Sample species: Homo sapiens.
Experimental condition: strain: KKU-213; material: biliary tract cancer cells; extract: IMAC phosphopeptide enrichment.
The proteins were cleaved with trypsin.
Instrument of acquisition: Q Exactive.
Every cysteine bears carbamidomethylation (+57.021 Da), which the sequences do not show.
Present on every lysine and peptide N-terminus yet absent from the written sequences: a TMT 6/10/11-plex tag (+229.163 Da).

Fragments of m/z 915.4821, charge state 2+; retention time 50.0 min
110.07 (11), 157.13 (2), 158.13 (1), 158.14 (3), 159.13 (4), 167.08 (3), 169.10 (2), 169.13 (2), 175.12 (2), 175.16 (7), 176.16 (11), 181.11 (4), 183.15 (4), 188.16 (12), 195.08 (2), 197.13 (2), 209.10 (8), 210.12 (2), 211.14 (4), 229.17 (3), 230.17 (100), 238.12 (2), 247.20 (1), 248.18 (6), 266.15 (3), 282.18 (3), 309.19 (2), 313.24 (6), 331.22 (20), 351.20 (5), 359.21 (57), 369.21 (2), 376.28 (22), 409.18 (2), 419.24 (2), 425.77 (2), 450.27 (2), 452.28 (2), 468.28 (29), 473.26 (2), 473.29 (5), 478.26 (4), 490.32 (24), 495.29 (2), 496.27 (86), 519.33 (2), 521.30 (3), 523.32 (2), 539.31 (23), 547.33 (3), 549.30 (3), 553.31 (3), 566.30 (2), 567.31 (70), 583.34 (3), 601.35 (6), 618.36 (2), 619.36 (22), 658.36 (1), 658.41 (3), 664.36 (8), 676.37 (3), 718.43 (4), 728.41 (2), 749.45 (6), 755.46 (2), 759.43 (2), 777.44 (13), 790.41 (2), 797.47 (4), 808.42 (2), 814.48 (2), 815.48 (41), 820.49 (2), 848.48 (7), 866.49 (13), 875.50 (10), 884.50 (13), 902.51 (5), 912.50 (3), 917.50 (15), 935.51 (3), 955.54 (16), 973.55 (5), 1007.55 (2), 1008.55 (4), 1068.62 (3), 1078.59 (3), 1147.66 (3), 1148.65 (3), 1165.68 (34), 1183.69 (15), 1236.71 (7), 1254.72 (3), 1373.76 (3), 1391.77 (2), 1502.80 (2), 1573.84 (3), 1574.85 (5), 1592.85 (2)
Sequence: EHAPLAS(ph)PVENK [almost certain]
Calculated monoisotopic mass: 1828.9490 Da; Share of listed intensity explained: 78%; Cleavages seen: 11 of 11; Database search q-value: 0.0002; From protein: Zinc finger and BTB domain-containing protein 21 (ZBTB21, Q9ULJ3); Residues: 708-719; Protein's organism: Homo sapiens
Ions assigned: {"110.07": "imm H", "169.10": "internal AP", "169.13": "internal PV-CO", "181.11": "internal HA-CO", "183.15": "internal PL-CO", "197.13": "internal PV", "209.10": "internal HA", "211.14": "internal PL", "230.17": "tag ion", "282.18": "internal APL", "331.22": "a1", "359.21": "b1", "376.28": "y1", "419.24": "internal HAPL", "468.28": "a2", "473.29": "y2-NH3", "478.26": "b2-H2O", "490.32": "y2", "496.27": "b2", "539.31": "a3", "549.30": "b3-H2O", "567.31": "b3", "583.34": "y9-H3PO4++", "601.35": "y3-H2O", "619.36": "y3", "664.36": "b4", "718.43": "y4", "749.45": "a5", "759.43": "b5-H2O", "777.44": "b5", "797.47": "y5-H2O", "815.48": "y5", "820.49": "a6", "848.48": "b6", "866.49": "precursor-H3PO4++", "884.50": "y6-H3PO4", "917.50": "b7-H3PO4", "955.54": "y7-H3PO4", "1068.62": "y8-H3PO4", "1165.68": "y9-H3PO4", "1236.71": "y10-H3PO4", "1373.76": "y11-H3PO4"}